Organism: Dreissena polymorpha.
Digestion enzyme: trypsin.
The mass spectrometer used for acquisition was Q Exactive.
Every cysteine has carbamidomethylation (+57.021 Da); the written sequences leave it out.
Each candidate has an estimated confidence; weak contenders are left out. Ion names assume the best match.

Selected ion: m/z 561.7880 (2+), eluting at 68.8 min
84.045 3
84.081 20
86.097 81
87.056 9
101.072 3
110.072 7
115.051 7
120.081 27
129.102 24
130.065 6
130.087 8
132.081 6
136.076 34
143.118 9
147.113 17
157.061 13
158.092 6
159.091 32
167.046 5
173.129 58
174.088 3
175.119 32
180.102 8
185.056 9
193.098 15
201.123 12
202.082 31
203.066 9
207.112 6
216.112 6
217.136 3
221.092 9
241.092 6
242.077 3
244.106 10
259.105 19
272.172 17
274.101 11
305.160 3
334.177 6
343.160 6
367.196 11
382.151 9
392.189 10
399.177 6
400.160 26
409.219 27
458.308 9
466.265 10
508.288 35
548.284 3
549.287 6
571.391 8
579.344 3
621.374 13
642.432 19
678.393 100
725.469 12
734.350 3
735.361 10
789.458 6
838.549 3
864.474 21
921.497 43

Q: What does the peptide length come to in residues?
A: 10 amino acid residues.

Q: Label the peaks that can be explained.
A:
175.119	y1 +R
409.219	y3 +SF
508.288	y4 +V
621.374	y5 +L
678.393	y6 +G
864.474	y7 +W
921.497	y8 +G
202.082	b2 +SN
259.105	b3 +G
158.092	y1-17
305.160	y2-17
392.189	y3-17
185.056	b2-17
241.092	b3-18
242.077	b3-17
174.088	a2
216.112	internal GW-28
244.106	internal GW
334.177	internal VSF
86.097	imm L/I
87.056	imm N
120.081	imm F
159.091	imm W

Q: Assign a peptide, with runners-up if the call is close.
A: {"SNGWGLVSFR": "very high"}

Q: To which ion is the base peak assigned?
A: The peak at m/z 678.393 is y6: the last 6 residues (GLVSFR), charge 1+.